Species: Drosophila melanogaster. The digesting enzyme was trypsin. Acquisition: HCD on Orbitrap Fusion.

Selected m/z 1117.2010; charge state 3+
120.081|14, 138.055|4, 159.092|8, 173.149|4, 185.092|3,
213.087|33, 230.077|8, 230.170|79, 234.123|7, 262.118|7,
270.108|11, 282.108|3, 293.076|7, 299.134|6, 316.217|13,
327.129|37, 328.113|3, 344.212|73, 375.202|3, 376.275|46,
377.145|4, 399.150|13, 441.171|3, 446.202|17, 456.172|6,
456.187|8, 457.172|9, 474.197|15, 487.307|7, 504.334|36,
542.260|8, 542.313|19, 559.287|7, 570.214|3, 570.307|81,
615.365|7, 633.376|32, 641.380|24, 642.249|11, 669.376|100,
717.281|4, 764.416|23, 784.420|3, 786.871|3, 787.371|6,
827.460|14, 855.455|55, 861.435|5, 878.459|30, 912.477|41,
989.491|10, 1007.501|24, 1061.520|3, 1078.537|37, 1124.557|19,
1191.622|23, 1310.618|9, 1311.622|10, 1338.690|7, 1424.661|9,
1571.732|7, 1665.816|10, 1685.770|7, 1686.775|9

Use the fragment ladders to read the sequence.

The precursor, m/z 1117.2010 with charge state 3+, has neutral mass 3348.581 Da.

y ions read from the C-terminal end; the starting point is water plus a proton (19.018):
y1 376.275: +357.257 = K(+229.16)
y2 504.334: +128.059 = Q
y3 633.376: +129.042 = E
y4 764.416: +131.040 = M
y5 878.459: +114.043 = N
y6 1007.501: +129.042 = E
y7 1078.537: +71.036 = A
y8 1191.622: +113.085 = L/I
y9 1338.690: +147.068 = F
Mass difference, last y ion to MH+: 2010.90 = an open gap

b ladder, read from the N-terminal end, beginning with a proton (1.007):
b1 344.212: +343.205 = N with the terminal +229.16
b3 570.307: +226.095 = a gap consistent with E + P
b4 669.376: +99.069 = V
b5 855.455: +186.079 = W
b6 912.477: +57.022 = G
b8 1124.557: +212.080 = a gap consistent with D + P
b? 1310.618: +186.061 = a gap consistent with W, or A + D, or E + G
b? 1424.661: +114.043 = N
b? 1571.732: +147.071 = F
b? 1685.770: +114.038 = N

Given the precursor mass, the b ion at 1685.770 and the y ion at 1338.690 break bonds that are 326.14 apart: tentatively Y + Y

So far the sequence reads [+229.1629]-N{226.095}VWG{212.080}{186.061}NFN{326.14}FLAENMEQK[+229.1629], with masses in place of the unread parts. Leu and Ile weigh the same, so both are written L.

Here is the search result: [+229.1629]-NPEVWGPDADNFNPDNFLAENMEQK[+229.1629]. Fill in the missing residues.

226.095 = PE (calculated 226.095)
212.080 = PD (calculated 212.080)
186.061 = AD (calculated 186.064)
326.14 = PDN (calculated 326.123)
The peptide's calculated mass is 3348.576 Da.

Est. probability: 99%
Peak labels:
120.081: immonium F
159.092: immonium W
185.092: int(PD-CO)
213.087: int(PD)
230.077: int(DN)
230.170: whole tag
234.123: int(NF-CO)
262.118: int(NF)
270.108: int(GPD)
316.217: a1
327.129: int(NPD)
344.212: b1
375.202: int(NFL)
376.275: y1
377.145: int(DNF)
399.150: int(PDAD)
441.171: int(NPDN)
456.187: int(WGPD)
474.197: int(FNPD)
487.307: y2-NH3
504.334: y2
542.313: a3
570.307: b3
615.365: y3-H2O
633.376: y3
641.380: a4
669.376: b4
764.416: y4
827.460: a5
855.455: b5
861.435: y5-NH3
878.459: y5
912.477: b6
989.491: y6-H2O
1007.501: y6
1061.520: y7-NH3
1078.537: y7
1124.557: b8
1191.622: y8
1310.618: b10
1311.622: b10 isotope
1338.690: y9
1424.661: b11
1571.732: b12
1685.770: b13
1686.775: b13 isotope